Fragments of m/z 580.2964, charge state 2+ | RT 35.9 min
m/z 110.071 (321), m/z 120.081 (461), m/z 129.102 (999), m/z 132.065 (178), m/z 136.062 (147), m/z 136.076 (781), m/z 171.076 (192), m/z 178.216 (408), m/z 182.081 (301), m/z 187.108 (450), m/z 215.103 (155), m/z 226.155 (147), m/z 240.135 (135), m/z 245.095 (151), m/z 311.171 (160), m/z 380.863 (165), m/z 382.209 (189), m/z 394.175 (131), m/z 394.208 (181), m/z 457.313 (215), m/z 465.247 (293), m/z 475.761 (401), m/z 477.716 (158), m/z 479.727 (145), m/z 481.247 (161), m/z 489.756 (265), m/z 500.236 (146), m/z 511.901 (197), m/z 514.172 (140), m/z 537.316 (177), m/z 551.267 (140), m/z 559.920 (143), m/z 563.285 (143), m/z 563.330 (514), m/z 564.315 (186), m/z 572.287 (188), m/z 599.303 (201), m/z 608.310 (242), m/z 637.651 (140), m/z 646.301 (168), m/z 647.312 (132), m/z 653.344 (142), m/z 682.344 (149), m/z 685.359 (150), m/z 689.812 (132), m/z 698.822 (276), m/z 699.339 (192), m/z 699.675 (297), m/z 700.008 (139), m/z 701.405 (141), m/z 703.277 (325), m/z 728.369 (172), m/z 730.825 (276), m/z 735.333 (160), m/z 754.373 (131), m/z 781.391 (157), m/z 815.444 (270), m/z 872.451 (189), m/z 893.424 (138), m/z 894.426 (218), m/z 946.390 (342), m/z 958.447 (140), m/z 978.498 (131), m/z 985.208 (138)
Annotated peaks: 182.081 is y1 +Y; 703.277 is y5; 457.313 is b4; 701.405 is b6 +PM(ox); 815.444 is b7 +N; 978.498 is b8 +Y; 489.756 is b8++; 481.247 is b8-NH3++; 136.076 is imm Y
Plausible peptides:
* KKSLPM(ox)NYY (confidence 0.95)
Modified residues: oxidation on M6
Chemical formula: C53H82N12O15S
Calculated monoisotopic mass: 1158.5743 Da
Share of listed intensity explained: 18%
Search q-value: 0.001
Taxon: Homo sapiens

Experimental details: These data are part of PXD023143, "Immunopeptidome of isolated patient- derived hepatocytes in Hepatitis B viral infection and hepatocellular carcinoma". Sample source (organism): Homo sapiens. Experimental condition: extract: HLA-I bound peptides (immunoprecipitation). Measurement was carried out with no protease digestion. Recorded with HCD fragmentation (instrument: Orbitrap Fusion Lumos).